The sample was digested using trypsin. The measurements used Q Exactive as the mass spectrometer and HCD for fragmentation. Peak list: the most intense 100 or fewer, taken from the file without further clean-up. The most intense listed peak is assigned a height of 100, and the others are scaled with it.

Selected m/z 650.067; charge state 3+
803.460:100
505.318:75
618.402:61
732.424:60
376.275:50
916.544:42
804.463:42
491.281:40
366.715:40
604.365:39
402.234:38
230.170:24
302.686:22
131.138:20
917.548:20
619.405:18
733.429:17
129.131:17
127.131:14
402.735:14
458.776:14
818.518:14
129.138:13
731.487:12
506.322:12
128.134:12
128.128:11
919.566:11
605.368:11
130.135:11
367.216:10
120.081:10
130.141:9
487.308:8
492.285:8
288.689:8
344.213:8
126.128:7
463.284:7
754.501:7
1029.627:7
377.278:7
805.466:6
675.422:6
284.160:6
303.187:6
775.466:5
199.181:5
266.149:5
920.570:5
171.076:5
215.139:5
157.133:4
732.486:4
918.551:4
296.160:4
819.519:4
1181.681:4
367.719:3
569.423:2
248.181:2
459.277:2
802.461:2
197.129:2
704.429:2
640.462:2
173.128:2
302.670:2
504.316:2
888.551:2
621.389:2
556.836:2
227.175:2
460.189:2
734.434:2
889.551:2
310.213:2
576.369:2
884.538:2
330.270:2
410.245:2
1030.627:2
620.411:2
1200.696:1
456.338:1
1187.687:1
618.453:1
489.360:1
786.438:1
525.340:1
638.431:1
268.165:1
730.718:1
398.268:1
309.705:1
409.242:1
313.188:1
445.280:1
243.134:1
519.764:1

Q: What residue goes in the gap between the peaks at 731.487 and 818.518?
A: A residue mass of 87.032, that of serine (S), matches the observed gap of 87.031.

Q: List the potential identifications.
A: [+229.1629]-NFIQAILTSLIEK[+229.1629] - near certain, 99%

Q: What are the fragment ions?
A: imm(F) = 120.081; reporter = 126.128; reporter = 127.131; reporter = 128.128; reporter = 128.134; reporter = 129.131; reporter = 129.138; reporter = 130.135; reporter = 130.141; reporter = 131.138; internal LT-H2O = 197.129; internal IL-CO = 199.181; internal LT = 215.139; internal IL = 227.175; intact tag = 230.170; internal IE = 243.134; y_3++ = 309.705; internal IQA = 313.188; b_1 = 344.213; y_1 = 376.275; y_1 M+1 = 377.278; a_2 = 463.284; y_2-H2O = 487.308; b_2 = 491.281; b_2 M+1 = 492.285; y_2 = 505.318; y_2 M+1 = 506.322; a_3 = 576.369; b_3 = 604.365; b_3 M+1 = 605.368; y_3 = 618.402; y_3 M+1 = 619.405; y_3 M+2 = 620.411; a_4 = 704.429; y_4 = 731.487; b_4 = 732.424; y_4 M+1 = 732.486; b_4 M+1 = 733.429; b_4 M+2 = 734.434; a_5 = 775.466; b_5-NH3 = 786.438; b_5 = 803.460; b_5 M+1 = 804.463; b_5 M+2 = 805.466; y_5 = 818.518; y_5 M+1 = 819.519; a_6 = 888.551; a_6 M+1 = 889.551; b_6 = 916.544; b_6 M+1 = 917.548; b_6 M+2 = 918.551; y_6 = 919.566; y_6 M+1 = 920.570; b_7 = 1029.627; b_7 M+1 = 1030.627

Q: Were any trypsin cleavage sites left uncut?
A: None were missed.

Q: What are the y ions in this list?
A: y1, y2, y3, y4, y5 and y6.